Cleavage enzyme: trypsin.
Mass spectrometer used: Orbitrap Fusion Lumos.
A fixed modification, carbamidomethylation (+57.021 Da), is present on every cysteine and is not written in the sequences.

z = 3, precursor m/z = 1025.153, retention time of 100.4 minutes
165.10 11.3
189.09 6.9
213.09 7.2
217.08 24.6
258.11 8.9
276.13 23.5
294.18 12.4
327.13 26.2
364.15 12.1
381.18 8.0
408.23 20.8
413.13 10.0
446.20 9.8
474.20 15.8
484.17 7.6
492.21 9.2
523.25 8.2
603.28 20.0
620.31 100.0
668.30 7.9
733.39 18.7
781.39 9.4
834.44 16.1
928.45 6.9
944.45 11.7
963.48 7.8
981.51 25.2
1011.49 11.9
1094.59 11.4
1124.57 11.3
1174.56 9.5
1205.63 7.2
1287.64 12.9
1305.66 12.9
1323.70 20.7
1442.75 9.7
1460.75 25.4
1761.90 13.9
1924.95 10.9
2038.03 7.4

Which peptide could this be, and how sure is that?
TDFQEGDAATLYN(+0.98)SVHTQIFTLPDNFK, fairly confident, 95%

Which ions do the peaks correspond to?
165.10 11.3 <unknown>
189.09 6.9 <a2>
213.09 7.2 <PD internal>
217.08 24.6 <b2>
258.11 8.9 <QE internal>
276.13 23.5 <FQ internal>
294.18 12.4 <y2>
327.13 26.2 <PDN internal>
364.15 12.1 <b3>
381.18 8.0 <unknown>
408.23 20.8 <y3>
413.13 10.0 <unknown>
446.20 9.8 <unknown>
474.20 15.8 <b4-H2O>
484.17 7.6 <unknown>
492.21 9.2 <b4>
523.25 8.2 <y4>
603.28 20.0 <y5-NH3>
620.31 100.0 <y5>
668.30 7.9 <unknown>
733.39 18.7 <y6>
781.39 9.4 <unknown>
834.44 16.1 <y7>
928.45 6.9 <unknown>
944.45 11.7 <unknown>
963.48 7.8 <unknown>
981.51 25.2 <y8>
1011.49 11.9 <unknown>
1094.59 11.4 <y9>
1124.57 11.3 <unknown>
1174.56 9.5 <unknown>
1205.63 7.2 <y10-NH3>
1287.64 12.9 <unknown>
1305.66 12.9 <unknown>
1323.70 20.7 <y11>
1442.75 9.7 <y12-H2O>
1460.75 25.4 <y12>
1761.90 13.9 <y15>
1924.95 10.9 <y16>
2038.03 7.4 <y17>

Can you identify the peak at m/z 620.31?
m/z 620.31 is assigned as y5, that is, the last 5 residues (PDNFK), charge 1+.

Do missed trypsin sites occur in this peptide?
The peptide contains none.

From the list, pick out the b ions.
b2, b3 and b4.